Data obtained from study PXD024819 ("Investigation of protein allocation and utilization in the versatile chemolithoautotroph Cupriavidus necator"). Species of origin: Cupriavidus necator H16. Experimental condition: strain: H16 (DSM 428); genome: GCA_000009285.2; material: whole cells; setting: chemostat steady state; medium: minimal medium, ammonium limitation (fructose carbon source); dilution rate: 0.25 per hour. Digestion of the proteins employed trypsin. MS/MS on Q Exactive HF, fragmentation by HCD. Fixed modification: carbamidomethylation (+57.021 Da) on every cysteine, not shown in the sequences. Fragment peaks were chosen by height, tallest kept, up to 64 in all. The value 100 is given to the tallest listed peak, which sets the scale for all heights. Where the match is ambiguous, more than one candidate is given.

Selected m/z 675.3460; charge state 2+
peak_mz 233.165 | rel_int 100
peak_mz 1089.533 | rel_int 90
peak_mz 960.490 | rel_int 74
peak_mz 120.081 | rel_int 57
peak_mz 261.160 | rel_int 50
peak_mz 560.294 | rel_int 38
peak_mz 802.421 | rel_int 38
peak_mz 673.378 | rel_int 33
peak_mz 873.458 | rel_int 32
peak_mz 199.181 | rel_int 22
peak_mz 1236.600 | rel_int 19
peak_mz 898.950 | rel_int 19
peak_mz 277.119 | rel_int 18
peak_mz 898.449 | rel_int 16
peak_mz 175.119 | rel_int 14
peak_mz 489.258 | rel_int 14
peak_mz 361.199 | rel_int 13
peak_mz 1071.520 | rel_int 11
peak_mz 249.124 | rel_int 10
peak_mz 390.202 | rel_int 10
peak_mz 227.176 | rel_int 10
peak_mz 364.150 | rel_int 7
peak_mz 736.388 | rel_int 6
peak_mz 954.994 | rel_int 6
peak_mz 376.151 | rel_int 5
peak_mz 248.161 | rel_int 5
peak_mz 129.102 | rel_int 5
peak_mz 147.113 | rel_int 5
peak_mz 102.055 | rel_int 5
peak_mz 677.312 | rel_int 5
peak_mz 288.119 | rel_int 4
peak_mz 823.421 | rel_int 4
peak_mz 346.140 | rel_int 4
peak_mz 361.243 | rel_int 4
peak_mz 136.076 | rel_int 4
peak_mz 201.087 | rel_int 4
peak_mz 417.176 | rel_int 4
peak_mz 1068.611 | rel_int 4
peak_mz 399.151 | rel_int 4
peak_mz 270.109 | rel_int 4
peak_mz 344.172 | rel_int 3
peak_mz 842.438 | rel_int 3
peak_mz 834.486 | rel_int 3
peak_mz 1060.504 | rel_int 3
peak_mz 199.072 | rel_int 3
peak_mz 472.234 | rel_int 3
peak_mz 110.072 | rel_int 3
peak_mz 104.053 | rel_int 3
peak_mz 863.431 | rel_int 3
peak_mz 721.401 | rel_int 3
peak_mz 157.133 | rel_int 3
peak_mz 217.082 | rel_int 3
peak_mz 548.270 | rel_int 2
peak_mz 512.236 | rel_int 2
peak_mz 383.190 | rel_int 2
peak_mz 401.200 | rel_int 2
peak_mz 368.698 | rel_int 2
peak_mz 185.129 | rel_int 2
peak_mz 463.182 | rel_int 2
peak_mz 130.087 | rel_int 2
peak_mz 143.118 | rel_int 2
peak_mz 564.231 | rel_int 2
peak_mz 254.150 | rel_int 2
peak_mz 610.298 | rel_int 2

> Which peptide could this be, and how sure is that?
IFESAELAQWR (prob. 99%)

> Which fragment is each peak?
233.165 -> a2, 1089.533 -> y9, 960.490 -> y8, 120.081 -> Imm-F, 261.160 -> b2, 560.294 -> y4, 802.421 -> y6, 673.378 -> y5, 873.458 -> y7, 1236.600 -> y10, 277.119 -> internal-FE, 175.119 -> y1, 489.258 -> y3, 361.199 -> y2, 1071.520 -> y9-H2O, 249.124 -> internal-FE-CO, 390.202 -> b3, 364.150 -> internal-FES, 102.055 -> Imm-E, 677.312 -> b6, 288.119 -> internal-ESA, 346.140 -> internal-FES-H2O, 201.087 -> internal-AE, 270.109 -> internal-ESA-H2O, 344.172 -> y2-NH3, 199.072 -> internal-ES-H2O, 472.234 -> y3-NH3, 157.133 -> internal-LA-CO, 217.082 -> internal-ES, 548.270 -> b5, 185.129 -> internal-LA
Probable second peptide in the scan: ILAGDRVTLEMSPYDLTK (3+), giving 147.113 -> y1, 227.176 -> b2, 248.161 -> y2, 361.243 -> y3, 736.388 -> y6, 823.421 -> y7, 1068.611 -> b10